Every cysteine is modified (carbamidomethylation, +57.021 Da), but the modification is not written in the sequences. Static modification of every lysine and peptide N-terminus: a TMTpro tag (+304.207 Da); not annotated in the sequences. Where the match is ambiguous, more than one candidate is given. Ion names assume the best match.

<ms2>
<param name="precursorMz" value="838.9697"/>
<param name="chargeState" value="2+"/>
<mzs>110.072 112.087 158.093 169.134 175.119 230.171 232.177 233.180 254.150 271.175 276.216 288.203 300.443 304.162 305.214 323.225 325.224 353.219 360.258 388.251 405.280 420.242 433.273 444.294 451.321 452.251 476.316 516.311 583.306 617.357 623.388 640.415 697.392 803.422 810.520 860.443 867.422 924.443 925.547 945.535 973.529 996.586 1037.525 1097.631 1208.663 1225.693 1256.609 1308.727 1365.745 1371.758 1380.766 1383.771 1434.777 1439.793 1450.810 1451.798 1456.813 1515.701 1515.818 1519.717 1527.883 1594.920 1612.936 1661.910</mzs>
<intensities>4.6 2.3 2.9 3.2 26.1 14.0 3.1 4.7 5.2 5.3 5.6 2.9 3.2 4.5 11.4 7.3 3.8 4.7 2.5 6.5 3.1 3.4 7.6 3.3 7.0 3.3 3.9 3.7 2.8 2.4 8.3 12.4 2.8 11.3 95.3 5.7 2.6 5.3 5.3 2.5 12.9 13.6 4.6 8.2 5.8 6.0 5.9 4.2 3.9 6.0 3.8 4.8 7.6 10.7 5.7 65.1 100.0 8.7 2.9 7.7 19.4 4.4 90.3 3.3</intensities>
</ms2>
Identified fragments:
112.09 R-NH3 immonium
158.09 y1-NH3
175.12 y1
254.15 int(PVG)
271.18 y2-NH3
288.20 y2
305.21 tag ion
353.22 int(PVGV)
444.29 y4
452.25 b1
516.31 b2-CH4SO
617.36 b3-CH4SO
623.39 y6-NH3
640.42 y6
803.42 b5-CH4SO
810.52 y8
860.44 b6-CH4SO
867.42 b5
924.44 b6
925.55 y9
973.53 b7-CH4SO
996.59 y10
1037.53 b7
1097.63 y11
1208.66 y12-NH3
1225.69 y12
Interpretation: M[Oxidation]QTADGLPVGVLR
Match confidence: 99%
Lower-ranked matches: none found
Precursor error: -0.2 ppm
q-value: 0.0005
Residues whose order the peaks leave open: P8-V9, G10-V11

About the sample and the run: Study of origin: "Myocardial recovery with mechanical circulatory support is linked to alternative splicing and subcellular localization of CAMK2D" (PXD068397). Sampled organism(s): Homo sapiens. For digestion, trypsin was used. The instrument was Q Exactive HF-X. Charge deconvolution was applied to those fragments whose charge was readable.